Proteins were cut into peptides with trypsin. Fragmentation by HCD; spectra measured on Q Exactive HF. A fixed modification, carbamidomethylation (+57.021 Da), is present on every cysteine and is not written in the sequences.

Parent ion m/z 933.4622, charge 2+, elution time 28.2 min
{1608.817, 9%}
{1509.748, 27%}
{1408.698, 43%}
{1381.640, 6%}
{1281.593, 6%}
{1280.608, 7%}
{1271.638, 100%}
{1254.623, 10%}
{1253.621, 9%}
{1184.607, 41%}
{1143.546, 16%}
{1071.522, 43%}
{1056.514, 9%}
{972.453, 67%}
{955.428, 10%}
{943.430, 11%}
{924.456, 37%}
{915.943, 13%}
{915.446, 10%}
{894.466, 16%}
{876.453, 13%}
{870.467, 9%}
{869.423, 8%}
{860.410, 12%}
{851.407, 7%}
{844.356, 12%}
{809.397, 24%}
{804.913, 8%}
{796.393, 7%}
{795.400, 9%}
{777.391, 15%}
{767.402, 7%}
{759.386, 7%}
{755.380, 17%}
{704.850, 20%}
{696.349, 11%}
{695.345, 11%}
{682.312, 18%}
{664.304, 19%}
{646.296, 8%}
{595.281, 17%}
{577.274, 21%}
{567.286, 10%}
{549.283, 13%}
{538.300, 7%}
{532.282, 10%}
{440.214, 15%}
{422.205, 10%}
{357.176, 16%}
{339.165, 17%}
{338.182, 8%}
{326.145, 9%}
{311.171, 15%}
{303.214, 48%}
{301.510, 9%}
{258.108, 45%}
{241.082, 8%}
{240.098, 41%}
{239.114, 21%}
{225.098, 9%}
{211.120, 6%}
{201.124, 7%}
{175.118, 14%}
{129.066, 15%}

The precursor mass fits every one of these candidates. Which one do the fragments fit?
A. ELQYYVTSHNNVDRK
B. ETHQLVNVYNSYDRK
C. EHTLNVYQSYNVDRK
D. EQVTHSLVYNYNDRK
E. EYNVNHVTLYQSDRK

EQVTHSLVYNYNDRK (D).

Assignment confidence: 99%
What each peak is: y2 303.21, y4 532.28, y5 695.35, y6 809.40, y7 972.45, y8 1071.52, y9 1184.61, y10 1271.64, y11 1408.70, y11++ 704.85, y12 1509.75, y12++ 755.38, y13 1608.82, y13++ 804.91, b2 258.11, b3 357.18, b5 595.28, b6 682.31, b7 795.40, b8 894.47, b14++ 860.41, y7-NH3 955.43, y10-H2O 1253.62, y10-NH3 1254.62, y11-NH3++ 696.35, y13-NH3++ 796.39, b2-H2O 240.10, b2-NH3 241.08, b3-H2O 339.17, b4-H2O 440.21, b5-H2O 577.27, b6-H2O 664.30, b7-H2O 777.39, b8-H2O 876.45, b14-H2O++ 851.41, a5 567.29, a7 767.40, prec-H2O++ 924.46, internal VT 201.12, internal TH-CO 211.12, internal HS 225.10, internal TH 239.11, internal THS 326.15, internal VTH 338.18